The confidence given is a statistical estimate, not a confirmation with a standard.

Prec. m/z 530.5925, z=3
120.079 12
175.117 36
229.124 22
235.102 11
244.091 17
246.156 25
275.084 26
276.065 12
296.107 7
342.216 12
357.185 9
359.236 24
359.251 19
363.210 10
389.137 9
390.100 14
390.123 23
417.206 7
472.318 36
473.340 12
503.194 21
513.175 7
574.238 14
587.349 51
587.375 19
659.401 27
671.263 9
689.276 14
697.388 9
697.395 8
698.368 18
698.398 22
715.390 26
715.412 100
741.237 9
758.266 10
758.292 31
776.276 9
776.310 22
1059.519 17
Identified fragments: [(175.117, "y1"), (246.156, "y2"), (359.236, "y3"), (472.318, "y4"), (587.349, "y5"), (715.412, "y6"), (275.084, "b2"), (503.194, "b4"), (574.238, "b5"), (776.276, "b7"), (342.216, "y3-17"), (697.395, "y6-18"), (758.266, "b7-18"), (244.091, "internal-QD"), (276.065, "internal-C(cam)D")]
Top candidate: NC(cam)DLADSVQDLLAR (prob. 0.99)
PTMs: carbamidomethylation on C2
Calculated monoisotopic mass: 1588.7515 Da
Backbone bonds with an ion: 10 of 13
Organism: Mus musculus

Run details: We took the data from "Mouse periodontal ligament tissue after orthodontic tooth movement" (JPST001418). Organism(s): Mus musculus. Peptides were produced with trypsin as the protease. MS/MS acquired on TripleTOF 5600.